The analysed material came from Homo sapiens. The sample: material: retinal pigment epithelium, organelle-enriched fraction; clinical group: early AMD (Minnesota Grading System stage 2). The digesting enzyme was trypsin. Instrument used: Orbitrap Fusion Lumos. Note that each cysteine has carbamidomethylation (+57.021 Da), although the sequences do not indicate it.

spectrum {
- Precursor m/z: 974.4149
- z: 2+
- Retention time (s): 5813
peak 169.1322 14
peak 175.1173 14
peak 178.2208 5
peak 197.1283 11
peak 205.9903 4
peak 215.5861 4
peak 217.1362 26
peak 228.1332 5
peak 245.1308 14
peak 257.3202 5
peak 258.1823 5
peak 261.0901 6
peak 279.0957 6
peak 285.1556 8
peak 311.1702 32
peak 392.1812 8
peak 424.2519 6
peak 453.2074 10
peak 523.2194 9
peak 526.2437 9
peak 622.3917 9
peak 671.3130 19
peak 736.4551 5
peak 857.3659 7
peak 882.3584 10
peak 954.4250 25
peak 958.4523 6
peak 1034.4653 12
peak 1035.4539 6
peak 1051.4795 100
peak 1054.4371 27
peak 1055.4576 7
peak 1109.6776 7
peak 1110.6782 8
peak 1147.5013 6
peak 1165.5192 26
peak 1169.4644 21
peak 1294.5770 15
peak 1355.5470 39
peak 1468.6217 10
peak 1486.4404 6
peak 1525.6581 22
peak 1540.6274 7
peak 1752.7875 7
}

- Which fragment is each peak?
  175.12 -> y1, 217.14 -> a2, 245.13 -> b2, 261.09 -> internal-ME, 279.10 -> internal-YD, 392.18 -> internal-LYD, 523.22 -> b4, 526.24 -> y9++, 671.31 -> y5, 857.37 -> y7, 954.43 -> y8, 1051.48 -> y9, 1147.50 -> y10-H2O, 1165.52 -> y10, 1294.58 -> y11, 1540.63 -> y13

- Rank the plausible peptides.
  MLYDMENPPADEYFGR [0.99]

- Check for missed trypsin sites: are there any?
  Zero.